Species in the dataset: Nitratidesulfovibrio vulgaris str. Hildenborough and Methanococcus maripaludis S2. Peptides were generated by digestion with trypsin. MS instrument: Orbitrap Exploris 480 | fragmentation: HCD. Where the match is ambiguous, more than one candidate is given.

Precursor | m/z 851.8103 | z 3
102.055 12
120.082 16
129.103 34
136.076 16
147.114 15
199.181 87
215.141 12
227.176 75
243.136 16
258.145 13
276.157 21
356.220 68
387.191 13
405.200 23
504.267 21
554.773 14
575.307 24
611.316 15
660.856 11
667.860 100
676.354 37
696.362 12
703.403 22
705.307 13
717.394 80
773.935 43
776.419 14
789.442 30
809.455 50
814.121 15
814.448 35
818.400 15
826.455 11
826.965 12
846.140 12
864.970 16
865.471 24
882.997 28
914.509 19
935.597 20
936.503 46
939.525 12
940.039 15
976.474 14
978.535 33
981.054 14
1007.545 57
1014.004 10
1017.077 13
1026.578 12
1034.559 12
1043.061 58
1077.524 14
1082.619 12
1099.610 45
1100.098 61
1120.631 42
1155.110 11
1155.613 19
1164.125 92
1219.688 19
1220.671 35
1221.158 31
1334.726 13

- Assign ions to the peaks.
  * 147.114 = y(1) +K
* 276.157 = y(2) +E
* 405.200 = y(3) +E
* 504.267 = y(4) +V
* 575.307 = y(5) +A
* 676.354 = y(6) +T
* 789.442 = y(7) +L
* 936.503 = y(8) +F
* 1007.545 = y(9) +A
* 1120.631 = y(10) +I
* 814.448 = y(14)^2
* 864.970 = y(15)^2 +T
* 914.509 = y(16)^2 +V
* 978.535 = y(17)^2 +Q
* 1043.061 = y(18)^2 +E
* 1099.610 = y(19)^2 +I
* 1164.125 = y(20)^2 +E
* 776.419 = y(20)^3
* 1220.671 = y(21)^2 +L
* 227.176 = b(2) +IL
* 356.220 = b(3) +E
* 1082.619 = b(9)
* 1219.688 = b(10) +H
* 1334.726 = b(11) +D
* 667.860 = b(11)^2
* 717.394 = b(12)^2 +V
* 773.935 = b(13)^2 +I
* 809.455 = b(14)^2 +A
* 882.997 = b(15)^2 +F
* 939.525 = b(16)^2 +L
* 129.103 = y(1)-18
* 258.145 = y(2)-18
* 387.191 = y(3)-18
* 1155.110 = y(20)-18^2
* 1155.613 = y(20)-17^2
* 981.054 = b(17)-18^2
* 199.181 = a(2)
* 846.140 = precursor-17^3
* 215.141 = LT internal
* 243.136 = LE internal
* 102.055 = imm E
* 120.082 = imm F
* 865.471 = y(15)^2 iso1

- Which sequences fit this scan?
  * ILEIEQVTRHDVIAFLTAVEEK, probability 0.99